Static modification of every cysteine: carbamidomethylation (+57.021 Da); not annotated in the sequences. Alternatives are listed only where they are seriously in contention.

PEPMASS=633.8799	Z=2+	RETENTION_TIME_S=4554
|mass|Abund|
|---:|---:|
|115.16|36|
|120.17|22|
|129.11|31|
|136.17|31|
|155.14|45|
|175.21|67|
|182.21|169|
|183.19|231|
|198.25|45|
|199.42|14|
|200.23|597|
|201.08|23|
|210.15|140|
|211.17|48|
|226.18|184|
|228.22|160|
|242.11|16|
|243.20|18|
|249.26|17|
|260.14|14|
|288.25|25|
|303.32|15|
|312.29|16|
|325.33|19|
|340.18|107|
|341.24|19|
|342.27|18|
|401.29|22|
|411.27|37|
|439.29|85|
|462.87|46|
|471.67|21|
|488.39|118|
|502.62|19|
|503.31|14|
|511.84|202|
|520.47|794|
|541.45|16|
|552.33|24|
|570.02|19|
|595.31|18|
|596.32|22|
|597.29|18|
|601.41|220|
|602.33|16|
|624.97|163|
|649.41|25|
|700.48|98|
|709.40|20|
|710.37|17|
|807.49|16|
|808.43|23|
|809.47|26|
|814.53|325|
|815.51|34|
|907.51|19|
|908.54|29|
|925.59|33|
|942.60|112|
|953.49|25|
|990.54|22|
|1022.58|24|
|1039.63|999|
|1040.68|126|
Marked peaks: y1 +R = 175.21 | y2 +L = 288.25 | y3 +L = 401.29 | y4 +S = 488.39 | y5 +L = 601.41 | y6 +V = 700.48 | y7 +N = 814.53 | y8 +Q = 942.60 | y9 +P = 1039.63 | y9(2+) = 520.47 | b2 +QV = 228.22 | y8-NH3 = 925.59 | y8-H2O(2+) = 462.87 | y9-NH3 = 1022.58 | b2-H2O = 210.15 | b6-NH3 = 649.41 | a2 = 200.23 | precursor-H2O(2+) = 624.97 | y5 iso1 = 602.33 | y7 iso1 = 815.51 | y9 iso1 = 1040.68
Possible identities:
1) QVPQNVLSLLR (confidence 0.99)
Mods: none
Elemental formula: C56H99N17O16
Intensity explained: 69%
Bond coverage: 9 of 10
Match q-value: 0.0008
Precursor neutral mass: 1265.745 Da
Specificity: one end was not made by the enzyme
Order not fixed by the main ion series: Q1-V2

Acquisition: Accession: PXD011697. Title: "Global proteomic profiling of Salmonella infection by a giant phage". Material from Salmonella phage SPN3US was analysed. Sample conditions: material: cells; medium: M9CA medium with glucose. Proteins were subjected to digestion with trypsin. The instrument was Orbitrap Fusion Lumos. Low-resolution MS/MS; allow 0.5 m/z on fragment masses.